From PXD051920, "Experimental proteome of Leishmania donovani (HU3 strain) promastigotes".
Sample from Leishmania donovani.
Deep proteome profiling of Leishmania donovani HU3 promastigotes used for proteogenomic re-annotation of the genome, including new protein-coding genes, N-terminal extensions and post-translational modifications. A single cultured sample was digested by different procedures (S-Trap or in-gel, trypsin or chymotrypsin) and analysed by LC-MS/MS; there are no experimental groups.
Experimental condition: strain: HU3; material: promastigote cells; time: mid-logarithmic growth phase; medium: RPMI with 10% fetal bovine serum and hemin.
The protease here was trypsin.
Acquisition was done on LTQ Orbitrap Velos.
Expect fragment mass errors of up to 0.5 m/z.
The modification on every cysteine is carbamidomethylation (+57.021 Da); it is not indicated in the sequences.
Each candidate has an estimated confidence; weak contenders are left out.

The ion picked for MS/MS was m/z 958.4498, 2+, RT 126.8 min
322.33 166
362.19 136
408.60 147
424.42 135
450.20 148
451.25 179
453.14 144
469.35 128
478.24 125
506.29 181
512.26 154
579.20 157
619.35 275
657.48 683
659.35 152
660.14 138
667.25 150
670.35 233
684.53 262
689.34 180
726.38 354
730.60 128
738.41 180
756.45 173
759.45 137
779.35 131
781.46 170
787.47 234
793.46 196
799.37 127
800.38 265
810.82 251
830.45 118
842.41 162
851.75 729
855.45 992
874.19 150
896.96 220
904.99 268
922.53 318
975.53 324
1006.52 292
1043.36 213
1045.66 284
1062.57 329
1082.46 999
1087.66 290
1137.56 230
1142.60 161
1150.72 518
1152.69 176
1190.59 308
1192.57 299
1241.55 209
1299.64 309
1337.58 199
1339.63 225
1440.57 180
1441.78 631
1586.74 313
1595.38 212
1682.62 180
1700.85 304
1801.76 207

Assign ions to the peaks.
322.33 (y2 +FR), 451.25 (y3 +E), 579.20 (y4 +Q), 726.38 (y5 +F), 855.45 (y6 +E), 1082.46 (y8 +QV), 1339.63 (y10 +EQ), 670.35 (y10++), 1440.57 (y11 +T), 1700.85 (y13 +PY), 1801.76 (y14 +T), 1190.59 (b10), 1337.58 (b11 +F), 1192.57 (y9-H2O), 1586.74 (y12-NH3), 689.34 (b6-NH3)

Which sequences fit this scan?
NTPYTEQQVEFQEFR (very strong)

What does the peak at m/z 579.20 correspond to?
At m/z 579.20 the ion is y4, which denotes the last 4 residues (QEFR), charge 1+.